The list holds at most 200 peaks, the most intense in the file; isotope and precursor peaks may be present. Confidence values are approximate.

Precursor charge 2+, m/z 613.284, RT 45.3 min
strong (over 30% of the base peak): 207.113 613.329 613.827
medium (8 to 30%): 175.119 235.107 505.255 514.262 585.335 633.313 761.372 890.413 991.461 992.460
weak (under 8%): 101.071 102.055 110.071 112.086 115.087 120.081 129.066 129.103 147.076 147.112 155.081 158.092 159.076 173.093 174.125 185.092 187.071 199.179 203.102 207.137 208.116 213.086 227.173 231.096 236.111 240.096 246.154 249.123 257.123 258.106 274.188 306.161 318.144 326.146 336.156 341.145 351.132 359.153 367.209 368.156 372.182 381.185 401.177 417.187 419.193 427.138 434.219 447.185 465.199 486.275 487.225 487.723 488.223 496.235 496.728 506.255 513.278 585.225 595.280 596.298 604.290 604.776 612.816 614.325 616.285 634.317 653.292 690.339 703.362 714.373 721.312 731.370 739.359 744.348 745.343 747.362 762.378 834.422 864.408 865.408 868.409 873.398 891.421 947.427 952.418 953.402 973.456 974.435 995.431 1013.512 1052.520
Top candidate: SFTEQQAQMR
Conf.: almost certain
Chemical formula: C50H80N16O18S
Monoisotopic mass: 1224.5557 Da
Order not shown by the fragments: S1-F2
What each peak is: imm Q at 101.071; imm E at 102.055; imm R-NH3 at 112.086; imm F at 120.081; y1-NH3 at 158.092; y1 at 175.119; int(TE-CO) at 203.102; a2 at 207.113; a2 13C at 208.116; int(TE-H2O) at 213.086; int(TE) at 231.096; b2 at 235.107; b2 13C at 236.111; int(EQ-H2O) at 240.096; int(FT) at 249.123; int(QQ) at 257.123; int(EQ) at 258.106; y2 at 306.161; b3-H2O at 318.144; b3 at 336.156; int(TEQ-H2O) at 341.145; int(TEQ) at 359.153; y6^2 at 381.185; y3-NH3 at 417.187; y3 at 434.219; b4-H2O at 447.185; b4 at 465.199; y8-H2O^2 at 487.225; y8-H2O^2 13C at 487.723; y8-H2O^2 13C2 at 488.223; y8^2 at 496.235; y4 at 505.255; y4 13C at 506.255; p-NH3^2 at 604.776; y5-NH3 at 616.285; y5 at 633.313; y5 13C at 634.317; b6 at 721.312; y6-NH3 at 744.348; y6 at 761.372; y6 13C at 762.378; y7 at 890.413; y7 13C at 891.421; y8-H2O at 973.456; y8-NH3 at 974.435; y8 at 991.461; y8 13C at 992.460

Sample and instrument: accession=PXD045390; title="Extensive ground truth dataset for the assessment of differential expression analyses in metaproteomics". Proteins were proteolysed with trypsin. Peptides were fragmented with HCD and the spectra were recorded on Orbitrap Exploris 480.